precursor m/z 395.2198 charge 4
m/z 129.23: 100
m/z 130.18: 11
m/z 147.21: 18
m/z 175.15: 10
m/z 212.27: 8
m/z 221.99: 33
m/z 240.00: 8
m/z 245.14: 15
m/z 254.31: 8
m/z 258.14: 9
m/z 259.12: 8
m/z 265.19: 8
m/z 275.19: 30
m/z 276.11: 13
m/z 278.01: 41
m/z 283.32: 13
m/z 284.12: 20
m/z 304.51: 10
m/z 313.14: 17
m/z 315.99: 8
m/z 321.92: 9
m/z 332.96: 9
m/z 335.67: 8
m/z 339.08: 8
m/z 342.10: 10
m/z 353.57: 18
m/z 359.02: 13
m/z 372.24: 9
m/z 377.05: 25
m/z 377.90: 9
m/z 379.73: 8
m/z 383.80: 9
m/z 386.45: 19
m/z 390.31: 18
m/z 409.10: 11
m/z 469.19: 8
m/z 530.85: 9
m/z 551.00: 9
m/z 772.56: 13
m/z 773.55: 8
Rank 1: M[Oxidation]KTTSLKPADVDKK, 99%
Elemental formula: C67H120N18O23S | Error: +0.4 ppm | Backbone bonds with an ion: 8 of 13 | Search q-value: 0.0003 | Organism: Methylorubrum extorquens | Precursor neutral mass: 1576.850 Da
Fragment ions: 147.21 (y_1), 275.19 (y_2), 390.31 (y_3), 245.14 (y_4^2), 772.56 (y_7), 551.00 (y_10^2), 377.05 (b_3), 283.32 (b_5^2), 129.23 (y_1-18), 372.24 (y_3-18), 377.90 (b_3 isotope), 773.55 (y_7 isotope)

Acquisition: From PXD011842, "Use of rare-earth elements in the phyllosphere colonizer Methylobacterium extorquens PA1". The sample was obtained from Methylorubrum extorquens PA1. Experimental condition: strain: PA1; material: bacterial cells. Protease used: trypsin. Instrument: Orbitrap Fusion; fragmentation: HCD. The fragment scans are low resolution (about ±0.5 m/z).